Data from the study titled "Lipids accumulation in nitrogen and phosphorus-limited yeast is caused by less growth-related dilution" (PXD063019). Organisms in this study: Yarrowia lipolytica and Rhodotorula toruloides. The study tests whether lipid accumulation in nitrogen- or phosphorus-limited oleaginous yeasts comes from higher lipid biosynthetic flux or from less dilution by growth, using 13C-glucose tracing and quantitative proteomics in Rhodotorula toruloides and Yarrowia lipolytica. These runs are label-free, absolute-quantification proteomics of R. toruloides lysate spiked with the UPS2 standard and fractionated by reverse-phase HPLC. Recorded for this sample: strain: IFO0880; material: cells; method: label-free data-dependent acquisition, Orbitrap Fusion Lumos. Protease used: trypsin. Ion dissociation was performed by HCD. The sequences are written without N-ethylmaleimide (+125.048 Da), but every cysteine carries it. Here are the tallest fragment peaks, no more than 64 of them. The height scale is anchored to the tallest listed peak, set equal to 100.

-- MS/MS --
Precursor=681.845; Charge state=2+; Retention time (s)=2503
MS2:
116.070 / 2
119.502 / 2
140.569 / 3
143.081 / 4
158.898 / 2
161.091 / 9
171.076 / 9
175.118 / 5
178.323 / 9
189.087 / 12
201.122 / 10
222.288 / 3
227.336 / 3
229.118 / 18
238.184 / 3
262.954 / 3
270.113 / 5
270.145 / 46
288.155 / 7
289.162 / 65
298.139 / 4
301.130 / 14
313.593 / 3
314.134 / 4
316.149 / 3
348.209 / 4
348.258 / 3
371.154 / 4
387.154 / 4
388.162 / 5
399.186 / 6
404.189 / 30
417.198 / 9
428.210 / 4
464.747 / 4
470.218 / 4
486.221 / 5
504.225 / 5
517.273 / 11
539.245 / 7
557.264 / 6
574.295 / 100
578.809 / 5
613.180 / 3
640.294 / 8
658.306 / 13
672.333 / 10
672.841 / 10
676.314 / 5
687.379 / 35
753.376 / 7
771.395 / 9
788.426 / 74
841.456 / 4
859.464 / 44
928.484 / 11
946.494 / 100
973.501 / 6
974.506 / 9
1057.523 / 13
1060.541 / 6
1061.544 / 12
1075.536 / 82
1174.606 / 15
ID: STVESATIGIDNR
Confidence in the match: 99%
Modifications: none | Chemical formula: C55H95N17O23 | Theoretical neutral mass: 1361.6787 Da | Matched intensity: 82% | Bond coverage: 11 of 12 | Observed mass: 1361.675 Da
Peak annotations:
* 161.091 = a2
* 171.076 = b2-H2O
* 175.118 = y1
* 189.087 = b2
* 201.122 = int TV
* 229.118 = int VE
* 270.145 = b3-H2O
* 288.155 = b3
* 289.162 = y2
* 298.139 = int VES-H2O
* 316.149 = int VES
* 399.186 = b4-H2O
* 404.189 = y3
* 417.198 = b4
* 464.747 = y9-H2O^2
* 486.221 = b5-H2O
* 504.225 = b5
* 517.273 = y4
* 574.295 = y5
* 658.306 = b7-H2O
* 672.841 = precursor-H2O^2
* 676.314 = b7
* 687.379 = y6
* 771.395 = b8-H2O
* 788.426 = y7
* 841.456 = y8-H2O
* 859.464 = y8
* 928.484 = y9-H2O
* 946.494 = y9
* 1057.523 = y10-H2O
* 1075.536 = y10
* 1174.606 = y11